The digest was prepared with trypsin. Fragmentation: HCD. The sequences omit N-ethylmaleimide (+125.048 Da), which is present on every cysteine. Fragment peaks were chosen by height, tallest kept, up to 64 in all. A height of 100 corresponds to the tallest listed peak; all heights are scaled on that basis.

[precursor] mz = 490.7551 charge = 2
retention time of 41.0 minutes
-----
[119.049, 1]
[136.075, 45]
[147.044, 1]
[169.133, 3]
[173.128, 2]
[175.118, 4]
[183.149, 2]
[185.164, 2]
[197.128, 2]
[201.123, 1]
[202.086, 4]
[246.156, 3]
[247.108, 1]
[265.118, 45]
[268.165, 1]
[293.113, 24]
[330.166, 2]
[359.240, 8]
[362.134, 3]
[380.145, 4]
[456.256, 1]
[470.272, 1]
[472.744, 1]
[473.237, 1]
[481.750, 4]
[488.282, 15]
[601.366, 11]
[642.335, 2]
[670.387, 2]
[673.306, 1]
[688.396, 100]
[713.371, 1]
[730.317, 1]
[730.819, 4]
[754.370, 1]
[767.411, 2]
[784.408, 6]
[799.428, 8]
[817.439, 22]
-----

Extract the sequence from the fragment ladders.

Taking the precursor at m/z 490.7551 with its charge of 2+, we get a neutral mass of 979.496 Da.

y series | from C-terminus | start H2O + H+ (19.018):
y1 175.118: +156.100 = R
y2 246.156: +71.038 = A
y3 359.240: +113.084 = L/I
y4 488.282: +129.042 = E
y5 601.366: +113.084 = L/I
y6 688.396: +87.030 = S
y7 817.439: +129.043 = E
Going from the last y ion to the whole peptide (MH+): 163.06 = Y

Series: b; read from: N-terminus; start: a proton (1.007):
b2 293.113: +292.106 = a gap that fits E + Y (order open)
b3 380.145: +87.032 = S

Peptide: YESLELAR | calculated mass: 979.497 Da. Telling L from I takes more than these masses.

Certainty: high, 99%
Peak identities:
688.396 y6
136.075 imm Y
265.118 a2
293.113 b2
817.439 y7
488.282 y4
601.366 y5
359.240 y3
799.428 y7-H2O
380.145 b3
175.118 y1
481.750 precursor-H2O++
246.156 y2
362.134 b3-H2O
670.387 y6-H2O
173.128 internal SL-CO
330.166 internal ESL
201.123 internal SL
470.272 y4-H2O